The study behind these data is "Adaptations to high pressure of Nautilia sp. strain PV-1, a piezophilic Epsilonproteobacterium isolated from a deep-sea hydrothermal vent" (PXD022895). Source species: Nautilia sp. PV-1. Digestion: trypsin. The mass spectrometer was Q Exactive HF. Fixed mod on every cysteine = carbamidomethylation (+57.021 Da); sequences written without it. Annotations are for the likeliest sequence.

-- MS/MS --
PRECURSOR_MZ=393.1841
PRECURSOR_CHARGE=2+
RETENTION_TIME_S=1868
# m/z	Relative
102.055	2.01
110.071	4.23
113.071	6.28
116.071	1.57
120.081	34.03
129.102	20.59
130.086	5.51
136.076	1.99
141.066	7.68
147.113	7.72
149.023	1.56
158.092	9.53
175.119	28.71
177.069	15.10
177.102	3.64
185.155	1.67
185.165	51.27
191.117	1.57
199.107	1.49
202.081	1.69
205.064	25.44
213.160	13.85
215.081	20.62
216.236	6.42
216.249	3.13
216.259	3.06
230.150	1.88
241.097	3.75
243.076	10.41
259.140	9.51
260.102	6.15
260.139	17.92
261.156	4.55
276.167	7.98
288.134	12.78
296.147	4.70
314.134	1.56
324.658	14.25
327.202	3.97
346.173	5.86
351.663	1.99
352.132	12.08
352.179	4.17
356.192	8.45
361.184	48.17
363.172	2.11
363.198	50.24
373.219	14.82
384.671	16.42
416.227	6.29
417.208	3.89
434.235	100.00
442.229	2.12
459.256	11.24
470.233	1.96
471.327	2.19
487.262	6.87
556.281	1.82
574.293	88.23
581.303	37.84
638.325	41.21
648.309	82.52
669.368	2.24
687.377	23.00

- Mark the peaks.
  120.081,immonium F
141.066,b2-CH4SO
158.092,y1-NH3
175.119,y1
177.069,a2
205.064,b2
259.140,y2-NH3
276.167,y2
288.134,b3-CH4SO
346.173,y3-NH3
352.132,b3
361.184,prec-CH4SO^2+
363.198,y3
384.671,prec-NH3^2+
416.227,y4-H2O
417.208,y4-NH3
434.235,y4
581.303,y5
638.325,y6

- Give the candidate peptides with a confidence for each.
  * M[Oxidation]GFASTR (confidence 99%)

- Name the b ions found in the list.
  b2 and b3.

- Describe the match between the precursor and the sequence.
  m/z (calc) = 393.1842; error = -0.2 ppm.

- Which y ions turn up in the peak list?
  y1, y2, y3, y4, y5 and y6.